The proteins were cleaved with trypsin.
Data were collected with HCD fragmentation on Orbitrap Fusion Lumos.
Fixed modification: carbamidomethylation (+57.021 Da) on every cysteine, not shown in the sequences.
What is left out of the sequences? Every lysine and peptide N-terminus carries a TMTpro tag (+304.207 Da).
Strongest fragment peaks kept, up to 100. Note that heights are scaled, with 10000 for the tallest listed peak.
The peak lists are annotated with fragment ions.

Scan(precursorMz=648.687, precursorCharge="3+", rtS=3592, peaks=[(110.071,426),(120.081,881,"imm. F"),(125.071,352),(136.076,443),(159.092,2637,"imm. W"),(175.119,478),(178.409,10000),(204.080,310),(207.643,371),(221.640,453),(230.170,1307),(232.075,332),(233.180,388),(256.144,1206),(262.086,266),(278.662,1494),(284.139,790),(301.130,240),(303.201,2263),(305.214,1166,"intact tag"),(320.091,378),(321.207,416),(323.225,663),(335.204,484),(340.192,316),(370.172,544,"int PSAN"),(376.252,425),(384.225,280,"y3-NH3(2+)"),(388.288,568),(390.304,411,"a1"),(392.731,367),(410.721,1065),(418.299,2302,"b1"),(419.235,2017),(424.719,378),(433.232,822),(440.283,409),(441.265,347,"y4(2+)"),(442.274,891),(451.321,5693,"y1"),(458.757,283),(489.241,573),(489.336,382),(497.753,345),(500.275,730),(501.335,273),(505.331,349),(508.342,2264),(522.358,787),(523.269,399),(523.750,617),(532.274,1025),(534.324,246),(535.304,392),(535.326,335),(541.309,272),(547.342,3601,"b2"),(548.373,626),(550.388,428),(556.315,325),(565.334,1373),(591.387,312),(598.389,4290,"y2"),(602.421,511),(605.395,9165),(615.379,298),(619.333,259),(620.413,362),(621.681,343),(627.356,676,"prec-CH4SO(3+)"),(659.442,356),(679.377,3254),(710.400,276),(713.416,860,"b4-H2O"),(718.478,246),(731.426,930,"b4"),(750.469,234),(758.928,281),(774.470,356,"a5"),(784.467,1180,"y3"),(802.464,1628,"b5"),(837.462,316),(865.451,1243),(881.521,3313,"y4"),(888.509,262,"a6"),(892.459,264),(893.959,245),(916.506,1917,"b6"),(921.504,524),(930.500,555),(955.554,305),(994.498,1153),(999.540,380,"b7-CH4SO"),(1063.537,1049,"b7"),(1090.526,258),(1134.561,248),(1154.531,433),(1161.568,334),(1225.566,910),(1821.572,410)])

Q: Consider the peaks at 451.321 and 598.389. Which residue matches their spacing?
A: Spacing 147.068 -> phenylalanine (F), residue mass 147.068.

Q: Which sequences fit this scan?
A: LEPSANM[Oxidation]PWFK
Probability correct: 99%